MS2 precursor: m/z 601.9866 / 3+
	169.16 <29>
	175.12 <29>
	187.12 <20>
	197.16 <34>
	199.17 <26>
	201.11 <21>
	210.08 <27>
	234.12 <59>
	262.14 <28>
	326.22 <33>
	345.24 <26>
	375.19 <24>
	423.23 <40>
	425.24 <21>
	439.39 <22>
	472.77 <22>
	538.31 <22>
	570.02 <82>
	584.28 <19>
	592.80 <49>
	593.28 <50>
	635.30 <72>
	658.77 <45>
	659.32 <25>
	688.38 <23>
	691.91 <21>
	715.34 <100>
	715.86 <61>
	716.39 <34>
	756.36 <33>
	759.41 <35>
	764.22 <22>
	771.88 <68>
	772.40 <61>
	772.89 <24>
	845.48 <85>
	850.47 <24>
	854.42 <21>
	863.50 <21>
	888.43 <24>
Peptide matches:
1. TC(+57.02)LLMAVAVDLEQGRK 90%
PTMs: carbamidomethylation on C2
Chemical formula: C76H134N22O24S2
Mass error: -0.2 ppm
Explained intensity: 35%
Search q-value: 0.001
From protein: Testis-expressed protein 11 (TEX11, Q8IYF3)
Ion assignments: a2 (234.12), b2 (262.14), b3 (375.19), y7²⁺ (423.23), y8²⁺ (472.77), y11²⁺ (593.28), y12²⁺ or b12²⁺ (658.77), y13²⁺ (715.34), y14²⁺ (771.88), y7 (845.48)

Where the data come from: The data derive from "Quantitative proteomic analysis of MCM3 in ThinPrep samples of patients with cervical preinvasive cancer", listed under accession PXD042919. The sample under study is from Homo sapiens. Experimental condition: material: cervical cytology cells (ThinPrep liquid-based sample); method: Orbitrap Fusion Lumos, DDA. Enzyme: trypsin. The fragment scans are low resolution (about ±0.5 m/z).